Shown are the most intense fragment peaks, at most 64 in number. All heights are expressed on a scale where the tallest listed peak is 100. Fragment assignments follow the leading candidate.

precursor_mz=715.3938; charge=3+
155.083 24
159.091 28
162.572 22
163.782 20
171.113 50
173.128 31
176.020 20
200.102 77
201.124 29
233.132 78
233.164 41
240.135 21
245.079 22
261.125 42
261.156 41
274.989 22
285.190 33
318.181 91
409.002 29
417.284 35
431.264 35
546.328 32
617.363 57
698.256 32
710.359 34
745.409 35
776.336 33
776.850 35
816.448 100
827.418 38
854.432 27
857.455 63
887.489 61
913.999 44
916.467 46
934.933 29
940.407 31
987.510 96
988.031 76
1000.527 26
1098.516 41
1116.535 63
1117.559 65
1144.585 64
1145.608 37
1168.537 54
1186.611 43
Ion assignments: 417.284: y4 | 546.328: y5 +E | 617.363: y6 +A | 745.409: y7 +Q | 816.448: y8 +A | 887.489: y9 +A | 857.455: y17++ | 913.999: y18++ +L | 171.113: b2 +AV | 318.181: b3 +F | 431.264: b4 +L | 1144.585: b11
Proposed peptide: AVFLAAQKEADLAAQAEAAKK
Estimated confidence: very strong, 99%
Molecular formula: C95H158N26O30 | Calculated monoisotopic mass: 2143.1637 Da | Precursor error: -1.9 ppm | Cleavages seen: 10 of 20 | Protein: Large ribosomal subunit protein uL11m (Mrpl11, Q9CQF0) | Taxon: Mus musculus | Observed mass: 2143.160 Da

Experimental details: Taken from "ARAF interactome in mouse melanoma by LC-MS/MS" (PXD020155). Organism of origin: Mus musculus. Proteins were proteolysed with trypsin. MS/MS on Q Exactive HF-X, fragmentation by HCD.